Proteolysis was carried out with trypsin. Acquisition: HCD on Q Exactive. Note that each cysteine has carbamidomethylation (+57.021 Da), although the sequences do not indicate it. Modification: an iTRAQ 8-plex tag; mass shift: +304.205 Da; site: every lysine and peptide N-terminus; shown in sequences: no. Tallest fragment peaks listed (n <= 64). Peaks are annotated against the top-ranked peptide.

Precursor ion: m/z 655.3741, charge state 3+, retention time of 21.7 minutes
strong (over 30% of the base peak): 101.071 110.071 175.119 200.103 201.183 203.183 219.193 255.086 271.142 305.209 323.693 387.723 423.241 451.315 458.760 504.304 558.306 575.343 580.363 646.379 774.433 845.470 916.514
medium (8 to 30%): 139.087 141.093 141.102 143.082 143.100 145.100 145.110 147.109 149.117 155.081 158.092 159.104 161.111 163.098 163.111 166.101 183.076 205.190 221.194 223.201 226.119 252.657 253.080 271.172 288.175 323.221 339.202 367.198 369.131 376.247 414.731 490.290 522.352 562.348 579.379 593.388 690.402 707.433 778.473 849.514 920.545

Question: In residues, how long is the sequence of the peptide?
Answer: 14 residues in total.

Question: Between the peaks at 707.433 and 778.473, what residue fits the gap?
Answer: Here the gap is 71.040, a match for alanine (A) with its residue mass of 71.037.

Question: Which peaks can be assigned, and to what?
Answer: 451.315 = y1, 579.379 = y2, 707.433 = y3, 778.473 = y4, 849.514 = y5, 920.545 = y6, 376.247 = b1, 504.304 = b2, 575.343 = b3, 646.379 = b4, 774.433 = b5, 845.470 = b6, 916.514 = b7, 562.348 = y2-NH3, 690.402 = y3-NH3, 271.142 = internal QAA, 101.071 = Q immonium, 305.209 = whole tag

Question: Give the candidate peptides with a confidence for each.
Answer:
1) AQAAQAAQAAAQQK	99%